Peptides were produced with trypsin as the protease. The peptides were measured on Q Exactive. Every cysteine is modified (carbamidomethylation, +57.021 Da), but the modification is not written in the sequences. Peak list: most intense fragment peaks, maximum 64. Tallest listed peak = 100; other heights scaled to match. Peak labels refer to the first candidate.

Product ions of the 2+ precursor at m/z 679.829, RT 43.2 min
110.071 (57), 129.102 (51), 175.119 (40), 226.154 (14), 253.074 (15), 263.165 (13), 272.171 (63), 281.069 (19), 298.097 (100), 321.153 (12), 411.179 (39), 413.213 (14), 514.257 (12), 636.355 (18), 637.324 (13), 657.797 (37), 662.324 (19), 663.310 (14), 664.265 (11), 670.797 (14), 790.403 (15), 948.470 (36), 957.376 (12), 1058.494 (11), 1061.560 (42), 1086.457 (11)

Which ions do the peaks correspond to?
[(413.213, "y3 +HEK"), (514.257, "y4 +T"), (790.403, "y6 +LY"), (948.470, "y8 +SA"), (1061.560, "y9 +L"), (298.097, "b2 +CH"), (411.179, "b3 +L"), (129.102, "y1-H2O"), (110.071, "imm. H")]

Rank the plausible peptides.
  CHLSALYTHEK 99%

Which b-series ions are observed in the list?
b2 and b3.

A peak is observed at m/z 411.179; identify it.
At m/z 411.179 the ion is b3, which denotes the first 3 residues (CHL), charge 1+.

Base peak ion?
m/z 298.097 is identified as b2, representing the first 2 residues (CH), charge 1+.